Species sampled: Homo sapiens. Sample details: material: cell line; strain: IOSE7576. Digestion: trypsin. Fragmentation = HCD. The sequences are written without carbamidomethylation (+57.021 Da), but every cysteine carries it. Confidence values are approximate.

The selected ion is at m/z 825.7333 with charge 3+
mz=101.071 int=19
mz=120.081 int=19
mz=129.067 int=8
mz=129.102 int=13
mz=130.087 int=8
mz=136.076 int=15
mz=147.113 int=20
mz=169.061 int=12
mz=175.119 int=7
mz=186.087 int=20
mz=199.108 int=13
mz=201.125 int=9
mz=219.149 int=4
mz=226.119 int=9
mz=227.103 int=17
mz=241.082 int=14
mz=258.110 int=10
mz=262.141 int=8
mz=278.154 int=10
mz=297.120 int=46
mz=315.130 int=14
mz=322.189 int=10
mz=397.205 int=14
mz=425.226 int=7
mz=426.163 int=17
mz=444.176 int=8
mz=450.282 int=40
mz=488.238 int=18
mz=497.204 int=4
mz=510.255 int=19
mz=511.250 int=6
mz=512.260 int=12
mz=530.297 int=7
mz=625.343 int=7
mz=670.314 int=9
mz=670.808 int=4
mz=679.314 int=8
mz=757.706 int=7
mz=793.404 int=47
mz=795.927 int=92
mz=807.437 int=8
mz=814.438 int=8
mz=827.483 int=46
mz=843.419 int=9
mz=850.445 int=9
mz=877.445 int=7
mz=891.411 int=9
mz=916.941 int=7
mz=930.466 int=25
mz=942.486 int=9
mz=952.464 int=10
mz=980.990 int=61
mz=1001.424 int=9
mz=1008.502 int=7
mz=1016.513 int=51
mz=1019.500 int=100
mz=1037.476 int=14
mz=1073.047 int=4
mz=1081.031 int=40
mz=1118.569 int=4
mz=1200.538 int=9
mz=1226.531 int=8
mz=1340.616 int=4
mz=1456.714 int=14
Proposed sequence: EGQEATCSRPQIVPEPMDFRK 0.99
Modifications: only the fixed ones
Chemical formula: C104H167N31O35S2
Calculated mass: 2474.1682 Da
Precursor mass error: +4.0 ppm
From protein: Nuclear autoantigen Sp-100 (SP100, P23497)
Position in protein: 367-387
Protein's organism: Homo sapiens
Observed mass: 2474.178 Da
Order not fixed by the main ion series: E1-Q3, S8-I12, P14-E15, P16-D18, F19-R20
Annotation:
101.071: immonium Q
120.081: immonium F
129.102: y1-H2O
130.087: y1-NH3
147.113: y1
169.061: b2-H2O
186.087: int GQ
199.108: int PE-CO
226.119: int PQ
227.103: int PE
258.110: int QE
297.120: b3-H2O
315.130: b3
397.205: y6(2+)
426.163: b4-H2O
444.176: b4
450.282: y3
497.204: b5-H2O
510.255: y8(2+)
670.314: b12-H2O(2+)
670.808: b12-NH3(2+)
679.314: b12(2+)
793.404: y6
850.445: y14(2+)
930.466: y15(2+)
980.990: y16(2+)
1016.513: y17(2+)
1019.500: y8
1081.031: y18(2+)
1118.569: y9
1226.531: b11-H2O